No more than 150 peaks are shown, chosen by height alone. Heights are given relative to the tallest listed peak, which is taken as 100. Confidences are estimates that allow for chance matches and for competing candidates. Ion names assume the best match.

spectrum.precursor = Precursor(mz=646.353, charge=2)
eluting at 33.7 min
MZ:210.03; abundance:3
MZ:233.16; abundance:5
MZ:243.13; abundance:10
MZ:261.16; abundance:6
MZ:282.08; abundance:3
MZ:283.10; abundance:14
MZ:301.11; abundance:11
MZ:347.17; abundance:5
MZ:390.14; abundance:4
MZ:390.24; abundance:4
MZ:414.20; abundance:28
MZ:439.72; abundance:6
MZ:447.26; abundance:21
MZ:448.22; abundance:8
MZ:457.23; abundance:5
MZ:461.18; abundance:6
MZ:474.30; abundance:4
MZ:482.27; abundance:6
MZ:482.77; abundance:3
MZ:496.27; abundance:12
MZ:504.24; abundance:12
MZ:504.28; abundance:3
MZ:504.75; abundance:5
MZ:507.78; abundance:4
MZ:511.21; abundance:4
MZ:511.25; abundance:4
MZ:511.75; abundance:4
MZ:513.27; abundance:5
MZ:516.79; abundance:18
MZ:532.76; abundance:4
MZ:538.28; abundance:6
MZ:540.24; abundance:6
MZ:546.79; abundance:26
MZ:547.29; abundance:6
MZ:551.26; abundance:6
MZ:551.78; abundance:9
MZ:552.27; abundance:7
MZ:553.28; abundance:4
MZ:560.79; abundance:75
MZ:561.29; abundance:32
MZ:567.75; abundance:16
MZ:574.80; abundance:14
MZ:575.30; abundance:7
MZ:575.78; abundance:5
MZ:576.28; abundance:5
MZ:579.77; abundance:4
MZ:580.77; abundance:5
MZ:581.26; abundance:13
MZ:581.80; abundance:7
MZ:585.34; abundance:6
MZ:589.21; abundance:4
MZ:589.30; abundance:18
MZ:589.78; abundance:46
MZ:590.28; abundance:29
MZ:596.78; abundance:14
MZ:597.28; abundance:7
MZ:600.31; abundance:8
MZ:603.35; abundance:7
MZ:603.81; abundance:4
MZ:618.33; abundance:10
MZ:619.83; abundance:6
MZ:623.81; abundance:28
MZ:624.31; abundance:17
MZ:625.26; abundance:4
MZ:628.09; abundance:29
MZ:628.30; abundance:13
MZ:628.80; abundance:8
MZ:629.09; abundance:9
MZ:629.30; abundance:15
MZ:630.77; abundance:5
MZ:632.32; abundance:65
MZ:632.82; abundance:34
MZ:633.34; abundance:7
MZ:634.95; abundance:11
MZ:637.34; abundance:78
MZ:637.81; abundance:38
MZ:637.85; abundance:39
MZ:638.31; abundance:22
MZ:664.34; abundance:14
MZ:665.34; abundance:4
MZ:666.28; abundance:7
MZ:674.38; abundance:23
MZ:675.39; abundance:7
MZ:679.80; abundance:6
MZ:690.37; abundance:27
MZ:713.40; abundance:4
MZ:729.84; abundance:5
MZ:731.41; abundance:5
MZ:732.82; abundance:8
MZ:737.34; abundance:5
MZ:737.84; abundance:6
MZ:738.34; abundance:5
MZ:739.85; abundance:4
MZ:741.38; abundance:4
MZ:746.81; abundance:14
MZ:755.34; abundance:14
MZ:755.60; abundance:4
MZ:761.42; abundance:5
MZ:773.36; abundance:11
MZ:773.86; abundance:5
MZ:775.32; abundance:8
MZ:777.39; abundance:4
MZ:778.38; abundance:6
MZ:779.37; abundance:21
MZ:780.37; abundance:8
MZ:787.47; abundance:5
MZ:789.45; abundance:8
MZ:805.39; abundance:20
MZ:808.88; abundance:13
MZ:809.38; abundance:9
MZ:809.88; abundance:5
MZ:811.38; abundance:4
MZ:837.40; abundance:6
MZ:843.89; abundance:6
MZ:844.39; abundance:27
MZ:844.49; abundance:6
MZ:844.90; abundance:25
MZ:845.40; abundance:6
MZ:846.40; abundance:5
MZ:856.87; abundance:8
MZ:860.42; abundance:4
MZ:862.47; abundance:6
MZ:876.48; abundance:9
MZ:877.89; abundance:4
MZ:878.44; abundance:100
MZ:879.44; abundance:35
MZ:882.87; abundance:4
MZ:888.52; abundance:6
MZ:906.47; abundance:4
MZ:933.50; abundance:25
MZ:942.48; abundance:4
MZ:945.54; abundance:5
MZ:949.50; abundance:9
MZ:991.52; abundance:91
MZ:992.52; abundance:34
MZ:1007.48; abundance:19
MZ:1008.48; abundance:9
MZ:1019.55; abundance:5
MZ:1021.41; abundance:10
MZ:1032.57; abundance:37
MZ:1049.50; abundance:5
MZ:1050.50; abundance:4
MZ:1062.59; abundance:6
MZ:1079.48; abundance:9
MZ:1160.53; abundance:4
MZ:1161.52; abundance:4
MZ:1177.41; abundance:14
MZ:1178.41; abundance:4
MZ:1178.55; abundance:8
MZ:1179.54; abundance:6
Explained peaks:
347.17 y3
448.22 y4
674.38 y6
787.47 y7
888.52 y8
618.33 b6
731.41 b7
844.49 b8
945.54 b9
600.31 b6-18
713.40 b7-18
675.39 y6 13C
First choice: AGFQTIIITGDR, strong, 90%
Molecular formula: C57H94N16O18
Matched intensity: 5%
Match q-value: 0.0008
Order taken from the database: A1-Q4, G10-R12

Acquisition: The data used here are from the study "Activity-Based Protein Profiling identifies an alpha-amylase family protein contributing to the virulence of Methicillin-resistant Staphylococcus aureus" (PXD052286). The sample was sourced from Staphylococcus aureus. Live cells labelled with biotinylated probes (2 µM) or DMSO, lysed in RIPA, streptavidin enrichment, on-bead trypsin digestion, C18 cleanup; nanoLC C18 60 min gradient, Orbitrap Exploris 480 DDA Top20; Proteome Discoverer 2.5. The sample: strain: USA300 JE2; material: cells; medium: tryptic soy agar with 100 mM MgCl2; time: 24 h growth; extract: streptavidin enrichment of probe-labelled proteins. The protease here was trypsin. Fragmentation was carried out by CID.